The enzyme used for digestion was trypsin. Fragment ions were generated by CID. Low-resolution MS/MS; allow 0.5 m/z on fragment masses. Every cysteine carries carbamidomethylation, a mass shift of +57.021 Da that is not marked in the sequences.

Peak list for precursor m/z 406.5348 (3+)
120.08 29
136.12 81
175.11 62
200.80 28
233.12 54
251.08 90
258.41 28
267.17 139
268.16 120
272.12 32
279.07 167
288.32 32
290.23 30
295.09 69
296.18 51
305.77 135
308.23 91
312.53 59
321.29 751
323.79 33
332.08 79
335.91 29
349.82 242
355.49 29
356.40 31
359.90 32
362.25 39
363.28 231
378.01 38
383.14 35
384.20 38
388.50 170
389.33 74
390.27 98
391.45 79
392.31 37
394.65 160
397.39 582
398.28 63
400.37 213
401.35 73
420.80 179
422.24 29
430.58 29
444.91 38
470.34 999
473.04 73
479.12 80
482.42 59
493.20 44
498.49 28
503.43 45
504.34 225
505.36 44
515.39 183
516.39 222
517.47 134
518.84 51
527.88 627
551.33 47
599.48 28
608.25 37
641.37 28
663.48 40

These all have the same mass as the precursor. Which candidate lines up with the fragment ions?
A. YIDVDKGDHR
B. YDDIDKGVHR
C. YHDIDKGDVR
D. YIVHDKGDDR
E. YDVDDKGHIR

Chosen: E (YDVDDKGHIR). Counting the matched b and y ions gives 4 for A, 6 for B, 5 for C, 3 for D and 13 for E.

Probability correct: 99%
Fragment annotation: 175.11 -> y(1); 288.32 -> y(2); 482.42 -> y(4); 305.77 -> y(5)(2+); 363.28 -> y(6)(2+); 420.80 -> y(7)(2+); 470.34 -> y(8)(2+); 527.88 -> y(9)(2+); 279.07 -> b(2); 493.20 -> b(4); 608.25 -> b(5); 397.39 -> b(7)(2+); 251.08 -> a(2); 136.12 -> Y immonium